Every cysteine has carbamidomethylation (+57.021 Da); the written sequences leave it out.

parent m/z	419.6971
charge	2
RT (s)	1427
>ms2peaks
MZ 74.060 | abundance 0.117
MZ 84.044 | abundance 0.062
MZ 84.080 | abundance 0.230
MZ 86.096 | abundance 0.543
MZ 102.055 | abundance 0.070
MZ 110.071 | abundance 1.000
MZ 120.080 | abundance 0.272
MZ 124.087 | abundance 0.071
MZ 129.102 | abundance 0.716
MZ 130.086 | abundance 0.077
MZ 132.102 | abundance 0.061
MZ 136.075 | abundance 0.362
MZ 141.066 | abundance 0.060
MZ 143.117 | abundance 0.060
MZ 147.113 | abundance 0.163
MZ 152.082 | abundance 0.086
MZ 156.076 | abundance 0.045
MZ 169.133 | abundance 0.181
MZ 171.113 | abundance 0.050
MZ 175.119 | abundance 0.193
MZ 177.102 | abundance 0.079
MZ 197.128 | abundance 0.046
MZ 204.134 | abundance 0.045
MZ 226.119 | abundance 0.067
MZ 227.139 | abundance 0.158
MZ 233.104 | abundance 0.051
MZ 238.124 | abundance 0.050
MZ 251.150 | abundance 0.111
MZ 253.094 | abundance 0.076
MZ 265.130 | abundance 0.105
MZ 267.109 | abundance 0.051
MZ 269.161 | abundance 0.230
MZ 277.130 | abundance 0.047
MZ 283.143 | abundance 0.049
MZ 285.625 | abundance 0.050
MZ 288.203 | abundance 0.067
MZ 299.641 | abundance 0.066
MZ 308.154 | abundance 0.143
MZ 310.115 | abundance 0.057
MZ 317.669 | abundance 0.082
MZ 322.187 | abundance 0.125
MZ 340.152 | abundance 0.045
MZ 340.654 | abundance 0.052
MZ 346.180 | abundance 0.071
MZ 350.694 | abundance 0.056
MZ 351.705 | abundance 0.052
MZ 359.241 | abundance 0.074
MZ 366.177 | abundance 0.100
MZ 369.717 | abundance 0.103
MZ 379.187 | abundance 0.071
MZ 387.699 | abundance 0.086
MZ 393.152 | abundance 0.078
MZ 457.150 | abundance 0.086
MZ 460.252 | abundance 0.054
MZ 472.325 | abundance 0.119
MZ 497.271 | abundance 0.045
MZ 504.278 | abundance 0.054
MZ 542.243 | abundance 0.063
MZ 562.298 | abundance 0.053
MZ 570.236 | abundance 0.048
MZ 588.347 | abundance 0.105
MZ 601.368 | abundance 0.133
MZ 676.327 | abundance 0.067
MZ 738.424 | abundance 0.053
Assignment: M(ox)GHDLHL, 99%
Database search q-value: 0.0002; Protein match: Riboflavin biosynthesis protein RibBA (ribBA, A0A2A6EET6); Species: Prevotella intermedia
Annotated peaks:
132.102: y1
269.161: y2
497.271: y4
317.669: y5++
346.180: y6++
457.150: b4
570.236: b5
285.625: b5++
251.150: y2-H2O
141.066: b2-CH4SO
393.152: b4-CH4SO
542.243: a5
387.699: precursor-CH4SO++
310.115: int GHD
366.177: int HDL
86.096: immonium L/I
110.071: immonium H
Probable second peptide in the scan: TKYEHELALR (3+), giving y1 175.119, y2 288.203, y3 359.241, y4 472.325, y5 601.368, y6 738.424

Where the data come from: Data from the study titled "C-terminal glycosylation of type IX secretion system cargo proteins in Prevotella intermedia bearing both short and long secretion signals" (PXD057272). The specimen is from Prevotella intermedia ATCC 25611 = DSM 20706. The sample: strain: ATCC 25611; medium: brain-heart infusion and tryptic soy broth with hemin, vitamin K and cysteine; time: 24 h growth. Proteins were subjected to digestion with trypsin. Acquired on Orbitrap Fusion Lumos.